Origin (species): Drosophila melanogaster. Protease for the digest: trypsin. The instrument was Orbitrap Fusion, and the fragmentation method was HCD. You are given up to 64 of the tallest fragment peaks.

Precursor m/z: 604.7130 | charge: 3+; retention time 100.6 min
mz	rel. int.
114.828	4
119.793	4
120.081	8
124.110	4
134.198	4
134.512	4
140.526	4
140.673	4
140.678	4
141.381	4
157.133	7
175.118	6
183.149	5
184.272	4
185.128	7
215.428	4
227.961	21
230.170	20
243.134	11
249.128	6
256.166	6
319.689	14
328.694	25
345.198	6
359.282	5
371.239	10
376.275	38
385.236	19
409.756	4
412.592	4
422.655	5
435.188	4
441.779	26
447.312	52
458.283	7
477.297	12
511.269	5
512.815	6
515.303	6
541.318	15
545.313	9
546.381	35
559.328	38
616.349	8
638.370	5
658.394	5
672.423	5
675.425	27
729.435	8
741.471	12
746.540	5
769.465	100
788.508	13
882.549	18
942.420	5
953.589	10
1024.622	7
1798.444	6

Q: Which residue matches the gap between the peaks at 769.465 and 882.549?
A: The match is leucine or isoleucine (L/I): gap 113.084, residue mass 113.084.

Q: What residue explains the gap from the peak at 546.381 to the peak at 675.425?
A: Between the peaks lies a gap of 129.044, matching glutamate (E), for which the residue mass is 129.043.

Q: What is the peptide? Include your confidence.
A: (tmt)-DLTPIIAALEVAK(tmt) (almost certain, 99%)

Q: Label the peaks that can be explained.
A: internal-IA-CO = 157.133, internal-IA = 185.128, intact tag = 230.170, internal-LE = 243.134, internal-IAA = 256.166, b1 = 345.198, y1 = 376.275, y2 = 447.312, b2 = 458.283, b3-H2O = 541.318, y3 = 546.381, b3 = 559.328, b4-H2O = 638.370, y4-NH3 = 658.394, y4 = 675.425, a5 = 741.471, b5 = 769.465, y5 = 788.508, b6 = 882.549, b7 = 953.589, b8 = 1024.622

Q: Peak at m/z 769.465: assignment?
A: m/z 769.465 is due to b5, that is, the first 5 residues (DLTPI), charge 1+.

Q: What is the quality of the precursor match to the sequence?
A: The theoretical m/z is 604.7131, which gives an error of -0.1 ppm.

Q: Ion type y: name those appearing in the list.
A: y1, y2, y3, y4 and y5.